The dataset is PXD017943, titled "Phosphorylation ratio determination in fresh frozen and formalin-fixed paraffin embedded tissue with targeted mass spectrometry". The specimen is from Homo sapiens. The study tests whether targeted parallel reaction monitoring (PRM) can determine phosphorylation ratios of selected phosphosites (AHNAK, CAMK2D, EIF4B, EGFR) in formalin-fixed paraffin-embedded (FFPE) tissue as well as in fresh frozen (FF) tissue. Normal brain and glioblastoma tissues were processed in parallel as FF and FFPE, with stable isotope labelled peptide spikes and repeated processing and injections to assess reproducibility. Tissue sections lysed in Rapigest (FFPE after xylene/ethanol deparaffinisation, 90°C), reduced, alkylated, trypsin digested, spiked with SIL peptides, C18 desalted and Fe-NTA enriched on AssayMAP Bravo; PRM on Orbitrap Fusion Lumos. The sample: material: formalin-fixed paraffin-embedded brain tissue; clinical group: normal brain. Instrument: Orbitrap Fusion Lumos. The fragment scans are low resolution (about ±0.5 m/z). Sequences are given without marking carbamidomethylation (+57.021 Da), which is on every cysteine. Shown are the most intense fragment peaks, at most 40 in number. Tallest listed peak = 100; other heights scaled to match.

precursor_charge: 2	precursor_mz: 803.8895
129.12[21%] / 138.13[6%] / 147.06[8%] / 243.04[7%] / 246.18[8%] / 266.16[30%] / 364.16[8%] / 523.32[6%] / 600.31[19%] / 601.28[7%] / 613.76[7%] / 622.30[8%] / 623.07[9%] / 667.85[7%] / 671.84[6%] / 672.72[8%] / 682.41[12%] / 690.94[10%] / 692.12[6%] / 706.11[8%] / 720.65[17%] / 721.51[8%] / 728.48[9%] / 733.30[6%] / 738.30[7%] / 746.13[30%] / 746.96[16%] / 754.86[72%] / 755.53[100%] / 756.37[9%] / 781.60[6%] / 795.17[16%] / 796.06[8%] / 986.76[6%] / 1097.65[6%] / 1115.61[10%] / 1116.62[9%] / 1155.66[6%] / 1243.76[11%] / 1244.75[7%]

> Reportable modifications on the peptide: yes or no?
Yep: phosphorylation on S1.

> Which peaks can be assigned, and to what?
147.06: y1 +K, 246.18: y2 +V, 600.31: y5 +PQE, 728.48: y6 +K, 1115.61: y9 +EEE, 1243.76: y10 +K, 622.30: y10++, 671.84: y11++ +V, 720.65: y12++ +P, 364.16: b3 +S(ph)PV, 129.12: y1-H2O, 1097.65: y9-H2O, 266.16: b3-H3PO4, 523.32: b5-H3PO4, 733.30: b6-NH3, 754.86: p-H3PO4++, 795.17: p-H2O++, 601.28: y5 iso1, 1116.62: y9 iso1, 1244.75: y10 iso1

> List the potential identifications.
S(ph)PVKEEEKPQEVK
Match confidence: confident, 99%
Next best: -

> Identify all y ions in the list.
y1, y2, y5, y6, y9, y10, y11 and y12.

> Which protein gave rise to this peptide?
Neurofilament heavy polypeptide (NEFH, P12036), residues 822 to 834.

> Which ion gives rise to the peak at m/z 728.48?
m/z: 728.48 | Ion: y6 | Description: the last 6 residues (KPQEVK), charge 1+

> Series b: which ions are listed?
b3.